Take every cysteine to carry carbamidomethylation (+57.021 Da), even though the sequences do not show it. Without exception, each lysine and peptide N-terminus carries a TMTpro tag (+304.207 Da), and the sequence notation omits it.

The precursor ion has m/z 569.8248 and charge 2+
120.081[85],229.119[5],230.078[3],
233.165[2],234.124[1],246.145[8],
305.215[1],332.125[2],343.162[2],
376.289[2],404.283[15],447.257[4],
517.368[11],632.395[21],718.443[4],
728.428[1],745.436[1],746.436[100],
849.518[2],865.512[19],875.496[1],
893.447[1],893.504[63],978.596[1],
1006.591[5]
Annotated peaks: [(246.145, "y2"), (404.283, "b1"), (517.368, "b2"), (632.395, "b3"), (746.436, "b4"), (893.504, "b5"), (1006.591, "b6"), (229.119, "y2-NH3"), (728.428, "b4-H2O"), (875.496, "b5-H2O"), (376.289, "a1"), (718.443, "a4"), (865.512, "a5"), (978.596, "a6"), (230.078, "DN internal"), (343.162, "LDN internal"), (120.081, "imm. F"), (305.215, "whole tag")]
Best hit: VLDNFLN, probability 99%
Modified residues: only the fixed ones | Chemical formula: C46[13C]7H84N10[15N]2O15 | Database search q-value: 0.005 | Protein: [Pyruvate dehydrogenase (acetyl-transferring)] kinase isozyme 3, mitochondrial (Pdk3, Q922H2) | Neutral mass: 1137.635 Da | Termini: one end was not made by the enzyme

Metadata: Species sampled: Mus musculus. The sample: extract: streptavidin-enriched biotinylated proteins; fraction: fraction 6. Proteolysis was carried out with trypsin. Peptide fragmentation: HCD.